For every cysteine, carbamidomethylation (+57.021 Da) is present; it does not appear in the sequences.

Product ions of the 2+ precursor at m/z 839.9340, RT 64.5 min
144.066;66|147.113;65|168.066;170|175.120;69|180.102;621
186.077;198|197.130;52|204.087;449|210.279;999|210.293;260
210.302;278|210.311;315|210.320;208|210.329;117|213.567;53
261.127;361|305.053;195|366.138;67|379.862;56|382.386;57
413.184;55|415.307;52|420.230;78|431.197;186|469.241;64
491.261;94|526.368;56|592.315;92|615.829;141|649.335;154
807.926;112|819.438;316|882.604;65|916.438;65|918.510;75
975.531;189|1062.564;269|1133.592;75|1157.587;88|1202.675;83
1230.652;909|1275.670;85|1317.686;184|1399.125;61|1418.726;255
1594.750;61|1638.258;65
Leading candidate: LM[Oxidation]TSPASGVGLGTACIK (secure, 99%)
PTMs: oxidation on M2; Molecular formula: C70H123N19O24S2; Monoisotopic mass: 1677.8430 Da; Intensity explained: 43%; From protein: Transcobalamin-2 (Tcn2, O88968); Position in protein: 256-272; Taxon: Mus musculus; Precursor neutral mass: 1677.853 Da; Order not shown by the fragments: L1-M2, G10-L11, C15-I16
Ions assigned: [(147.113, "y1+"), (197.130, "b2-CH4SO+"), (261.127, "b2+"), (420.230, "y3+"), (431.197, "b4-H2O+"), (469.241, "int PASGVG"), (491.261, "y4+"), (592.315, "y5+"), (615.829, "y13++"), (649.335, "y6+"), (807.926, "prec-CH4SO++"), (819.438, "y8+"), (918.510, "y9+"), (975.531, "y10+"), (1062.564, "y11+"), (1133.592, "y12+"), (1230.652, "y13+"), (1317.686, "y14+"), (1418.726, "y15+")]

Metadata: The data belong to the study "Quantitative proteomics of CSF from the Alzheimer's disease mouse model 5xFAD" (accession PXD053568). Source species: Mus musculus. Recorded for this sample: material: cerebrospinal fluid. Proteins were proteolysed with trypsin. How were the spectra acquired? On Q Exactive HF, using HCD.